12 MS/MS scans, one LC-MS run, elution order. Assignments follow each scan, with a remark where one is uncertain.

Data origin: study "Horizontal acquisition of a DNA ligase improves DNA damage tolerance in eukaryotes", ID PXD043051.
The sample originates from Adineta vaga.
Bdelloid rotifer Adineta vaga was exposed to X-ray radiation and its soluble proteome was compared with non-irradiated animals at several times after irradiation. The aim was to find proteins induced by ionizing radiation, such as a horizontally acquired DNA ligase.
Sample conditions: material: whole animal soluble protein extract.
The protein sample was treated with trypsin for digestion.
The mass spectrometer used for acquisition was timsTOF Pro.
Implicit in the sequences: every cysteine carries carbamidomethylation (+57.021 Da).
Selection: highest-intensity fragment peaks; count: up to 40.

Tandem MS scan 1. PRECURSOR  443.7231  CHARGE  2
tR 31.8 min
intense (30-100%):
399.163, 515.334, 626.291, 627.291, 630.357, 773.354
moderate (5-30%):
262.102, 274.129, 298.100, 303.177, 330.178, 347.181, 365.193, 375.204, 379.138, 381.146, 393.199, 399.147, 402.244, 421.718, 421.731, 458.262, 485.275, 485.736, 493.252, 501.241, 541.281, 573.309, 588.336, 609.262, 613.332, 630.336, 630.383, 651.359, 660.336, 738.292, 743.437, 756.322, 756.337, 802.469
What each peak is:
- y2, 262.102
- y3, 399.163
- y5, 626.291
- y6, 773.354
- b3, 375.204
- y5-NH3, 609.262
- y6-NH3, 756.337
- NIH internal, 365.193
- NIHQ internal, 493.252
Plausible peptides:
1. LFNIHQD - 90%
Mods: none | Bonds covered: 5 of 6 | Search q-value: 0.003 | Residues whose order the peaks leave open: Q6-D7

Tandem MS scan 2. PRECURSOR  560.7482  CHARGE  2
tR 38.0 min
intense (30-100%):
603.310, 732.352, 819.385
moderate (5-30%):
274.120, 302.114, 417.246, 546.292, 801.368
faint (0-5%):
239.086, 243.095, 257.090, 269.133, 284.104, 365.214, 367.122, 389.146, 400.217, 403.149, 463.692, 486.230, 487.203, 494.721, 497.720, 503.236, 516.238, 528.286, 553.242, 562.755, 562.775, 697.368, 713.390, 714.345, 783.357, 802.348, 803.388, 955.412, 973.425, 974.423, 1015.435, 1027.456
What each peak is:
- y3, 417.246
- y4, 546.292
- y5, 603.310
- y6, 732.352
- y7, 819.385
- y8^2, 503.236
- b2, 302.114
- b3, 389.146
- y3-NH3, 400.217
- y6-H2O, 714.345
- y7-H2O, 801.368
- y8-NH3^2, 494.721
- b2-H2O, 284.104
- a2, 274.120
- SEGE internal, 403.149
Plausible peptides:
1. DWSEGELER - 98%
Mods: none | Bonds covered: 6 of 8 | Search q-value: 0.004 | Residues whose order the peaks leave open: L7-R9

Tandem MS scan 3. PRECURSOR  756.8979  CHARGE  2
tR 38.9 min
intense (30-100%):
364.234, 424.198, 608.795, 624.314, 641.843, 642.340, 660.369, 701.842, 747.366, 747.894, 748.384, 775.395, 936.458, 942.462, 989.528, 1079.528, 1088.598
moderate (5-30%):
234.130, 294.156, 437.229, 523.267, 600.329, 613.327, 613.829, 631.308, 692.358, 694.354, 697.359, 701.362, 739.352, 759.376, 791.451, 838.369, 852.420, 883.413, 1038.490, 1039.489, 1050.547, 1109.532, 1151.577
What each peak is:
- y6, 660.369
- y7, 775.395
- y9, 989.528
- y10, 1088.598
- y11^2, 613.327
- y12^2, 641.843
- b4, 424.198
- b5, 523.267
- b6, 624.314
- b8, 852.420
- y13-NH3^2, 697.359
- b9-NH3, 936.458
- parent-NH3^2, 747.894
- GHV internal, 294.156
- y11^2 isotope, 613.829
- y12^2 isotope, 642.340
Plausible peptides:
1. TQGHVTIDTLVDGR isolated at M+1 - 90%
Mods: none | Bonds covered: 7 of 13 | Residues whose order the peaks leave open: T1-Q2, T9-R14

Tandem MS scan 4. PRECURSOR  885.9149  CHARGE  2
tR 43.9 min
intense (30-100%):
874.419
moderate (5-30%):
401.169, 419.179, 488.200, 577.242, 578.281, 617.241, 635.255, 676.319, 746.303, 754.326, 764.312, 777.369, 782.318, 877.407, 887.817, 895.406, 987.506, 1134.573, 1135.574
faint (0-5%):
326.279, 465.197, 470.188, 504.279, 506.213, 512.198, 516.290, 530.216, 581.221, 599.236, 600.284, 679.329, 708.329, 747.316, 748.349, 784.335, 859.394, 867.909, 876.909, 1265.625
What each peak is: nothing assigned
Plausible peptides: unidentified

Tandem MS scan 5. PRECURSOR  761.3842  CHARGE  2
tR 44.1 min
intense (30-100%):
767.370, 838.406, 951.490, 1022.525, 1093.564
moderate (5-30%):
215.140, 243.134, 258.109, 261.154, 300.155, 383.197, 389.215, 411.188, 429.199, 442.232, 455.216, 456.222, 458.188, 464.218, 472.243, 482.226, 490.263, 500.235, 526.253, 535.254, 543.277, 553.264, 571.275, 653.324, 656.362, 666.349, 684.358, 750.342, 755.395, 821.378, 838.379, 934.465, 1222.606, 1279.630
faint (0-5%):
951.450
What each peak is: nothing assigned
Plausible peptides: unassigned

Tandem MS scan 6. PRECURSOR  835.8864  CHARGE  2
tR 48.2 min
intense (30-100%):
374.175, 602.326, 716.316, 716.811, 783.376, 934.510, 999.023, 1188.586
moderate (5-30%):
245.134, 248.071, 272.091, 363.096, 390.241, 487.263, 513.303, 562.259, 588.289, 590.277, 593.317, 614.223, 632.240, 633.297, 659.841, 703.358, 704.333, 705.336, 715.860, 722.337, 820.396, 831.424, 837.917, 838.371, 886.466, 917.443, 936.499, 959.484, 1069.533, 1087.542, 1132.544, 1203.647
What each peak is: nothing assigned
Plausible peptides: no reliable match

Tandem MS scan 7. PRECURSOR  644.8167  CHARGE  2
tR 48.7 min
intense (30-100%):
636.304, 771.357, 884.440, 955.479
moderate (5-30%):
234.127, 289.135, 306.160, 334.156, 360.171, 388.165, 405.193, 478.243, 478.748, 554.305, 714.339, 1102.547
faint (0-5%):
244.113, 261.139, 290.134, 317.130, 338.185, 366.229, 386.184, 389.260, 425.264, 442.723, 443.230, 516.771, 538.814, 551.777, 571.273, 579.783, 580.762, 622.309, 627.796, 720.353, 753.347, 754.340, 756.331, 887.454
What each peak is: nothing assigned
Plausible peptides: not identified

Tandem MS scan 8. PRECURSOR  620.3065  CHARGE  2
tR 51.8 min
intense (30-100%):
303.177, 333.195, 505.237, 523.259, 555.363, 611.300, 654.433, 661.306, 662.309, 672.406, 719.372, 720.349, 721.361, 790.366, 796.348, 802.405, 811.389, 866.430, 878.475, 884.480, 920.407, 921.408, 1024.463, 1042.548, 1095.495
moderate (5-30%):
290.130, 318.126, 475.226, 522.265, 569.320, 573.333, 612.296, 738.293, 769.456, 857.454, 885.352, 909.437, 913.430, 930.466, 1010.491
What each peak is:
- y2, 333.195
- y4, 505.237
- y6, 719.372
- y7, 866.430
- y9, 1010.491
- parent-H2O^2, 611.300
Plausible peptides:
1. QTSGFTIGDWK - 85%
Mods: none | Bonds covered: 5 of 10 | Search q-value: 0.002 | Residues whose order the peaks leave open: Q1-T2, S3-G4, T6-I7, G8-D9, W10-K11

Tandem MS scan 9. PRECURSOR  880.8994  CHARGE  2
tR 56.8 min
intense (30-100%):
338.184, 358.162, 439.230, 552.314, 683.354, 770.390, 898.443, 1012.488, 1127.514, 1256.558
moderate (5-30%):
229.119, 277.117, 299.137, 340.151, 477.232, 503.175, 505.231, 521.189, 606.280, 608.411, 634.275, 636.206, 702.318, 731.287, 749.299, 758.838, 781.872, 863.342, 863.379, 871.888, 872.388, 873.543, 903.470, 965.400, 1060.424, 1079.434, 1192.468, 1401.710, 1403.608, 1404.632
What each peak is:
- y2, 338.184
- y3, 439.230
- y4, 552.314
- y5, 683.354
- y6, 770.390
- y7, 898.443
- y8, 1012.488
- y9, 1127.514
- y10, 1256.558
- y11^2, 702.318
- b2, 229.119
- b3, 358.162
- b4, 505.231
- b5, 634.275
- b6, 749.299
- b7, 863.342
- b3-H2O, 340.151
- b6-H2O, 731.287
- b9-H2O, 1060.424
- a4, 477.232
- a5, 606.280
- parent-H2O^2, 871.888
- parent-NH3^2, 872.388
- EF internal, 277.117
- DEFE internal, 521.189
Plausible peptides:
1. LDEFEDNQSMLTYR - 95%
Mods: none | Bonds covered: 11 of 13 | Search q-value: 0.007 | Residues whose order the peaks leave open: L1-D2, Y13-R14

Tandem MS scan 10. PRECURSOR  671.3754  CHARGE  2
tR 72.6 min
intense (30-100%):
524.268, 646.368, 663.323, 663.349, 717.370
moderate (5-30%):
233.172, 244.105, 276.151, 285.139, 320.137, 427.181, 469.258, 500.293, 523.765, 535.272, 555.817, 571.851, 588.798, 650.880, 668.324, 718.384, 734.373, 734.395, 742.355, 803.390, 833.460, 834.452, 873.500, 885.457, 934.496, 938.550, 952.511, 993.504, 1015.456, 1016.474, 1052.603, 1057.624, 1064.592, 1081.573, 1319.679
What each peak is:
- y5, 646.368
- y7, 873.500
- y9, 1057.624
- b2, 285.139
- b4, 469.258
Plausible peptides:
1. HFALNLPIFNR - 55%

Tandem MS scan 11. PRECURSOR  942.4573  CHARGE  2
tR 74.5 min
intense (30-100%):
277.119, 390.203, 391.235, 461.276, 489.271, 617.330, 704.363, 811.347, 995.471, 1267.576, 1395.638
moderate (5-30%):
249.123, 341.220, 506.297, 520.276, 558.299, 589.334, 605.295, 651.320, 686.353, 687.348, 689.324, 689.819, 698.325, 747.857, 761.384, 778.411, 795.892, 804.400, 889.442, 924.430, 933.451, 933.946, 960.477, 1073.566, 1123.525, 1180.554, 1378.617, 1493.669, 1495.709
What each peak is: nothing assigned
Plausible peptides: unknown

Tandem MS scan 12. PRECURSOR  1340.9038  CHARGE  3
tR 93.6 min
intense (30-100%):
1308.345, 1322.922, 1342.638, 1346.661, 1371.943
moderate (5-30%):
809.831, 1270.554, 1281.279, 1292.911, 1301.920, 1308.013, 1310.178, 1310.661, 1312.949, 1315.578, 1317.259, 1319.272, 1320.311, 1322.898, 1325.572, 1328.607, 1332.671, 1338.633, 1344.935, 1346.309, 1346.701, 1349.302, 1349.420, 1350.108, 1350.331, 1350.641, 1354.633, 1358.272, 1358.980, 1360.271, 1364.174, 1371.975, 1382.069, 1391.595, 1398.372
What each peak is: nothing assigned
Plausible peptides: unidentified